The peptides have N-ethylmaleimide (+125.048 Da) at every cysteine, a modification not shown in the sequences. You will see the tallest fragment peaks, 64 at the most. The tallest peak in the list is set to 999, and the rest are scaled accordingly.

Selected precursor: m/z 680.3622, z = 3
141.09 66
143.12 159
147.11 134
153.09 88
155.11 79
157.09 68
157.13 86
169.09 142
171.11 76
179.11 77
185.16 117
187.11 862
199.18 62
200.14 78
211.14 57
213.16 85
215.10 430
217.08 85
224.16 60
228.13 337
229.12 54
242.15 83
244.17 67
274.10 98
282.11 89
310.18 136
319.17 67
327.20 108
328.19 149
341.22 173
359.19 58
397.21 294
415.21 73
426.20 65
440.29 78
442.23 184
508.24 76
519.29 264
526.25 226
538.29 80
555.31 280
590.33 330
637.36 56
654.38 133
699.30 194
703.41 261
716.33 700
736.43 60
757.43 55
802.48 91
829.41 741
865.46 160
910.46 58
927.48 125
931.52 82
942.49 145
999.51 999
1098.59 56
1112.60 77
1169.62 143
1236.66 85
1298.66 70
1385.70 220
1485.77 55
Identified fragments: int GI-CO = 143.12 | y(1) = 147.11 | int GI = 171.11 | int VL-CO = 185.16 | a(2) = 187.11 | int LN-CO = 200.14 | int VL = 213.16 | b(2) = 215.10 | int SE = 217.08 | int LN = 228.13 | int SEG = 274.10 | y(2) = 310.18 | int VLN = 327.20 | b(3) = 328.19 | int LNL = 341.22 | y(3) = 397.21 | y(6)++ = 415.21 | int VLNL = 440.29 | b(4) = 442.23 | y(4)-H2O = 508.24 | y(4) = 526.25 | b(5)-NH3 = 538.29 | b(5) = 555.31 | b(6)-NH3 = 637.36 | b(6) = 654.38 | y(5)-NH3 = 699.30 | y(5) = 716.33 | y(6) = 829.41 | b(9)-NH3 = 910.46 | b(9) = 927.48 | y(7) = 942.49 | y(8) = 999.51 | y(9) = 1112.60 | y(10) = 1169.62 | y(11) = 1298.66 | y(12) = 1385.70
Candidate sequences:
1) DVLNLVSEGIGLIW[Trp->Kynurenin]ESYK	90%
Modified residues: oxidation to kynurenine on W14 | Elemental formula: C93H147N21O30 | Error: +1.2 ppm | Share of listed intensity explained: 74% | Bonds covered: 16 of 17 | Order taken from the database: D1-V2

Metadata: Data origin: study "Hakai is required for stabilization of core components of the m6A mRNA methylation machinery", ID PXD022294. In terms of species, the sample is from Drosophila melanogaster. Conditions of this sample: strain: S2R+; material: cells; genotype: control knockdown (lacZ dsRNA). Cleavage enzyme: trypsin. The measurements used Q Exactive Plus as the mass spectrometer and HCD for fragmentation.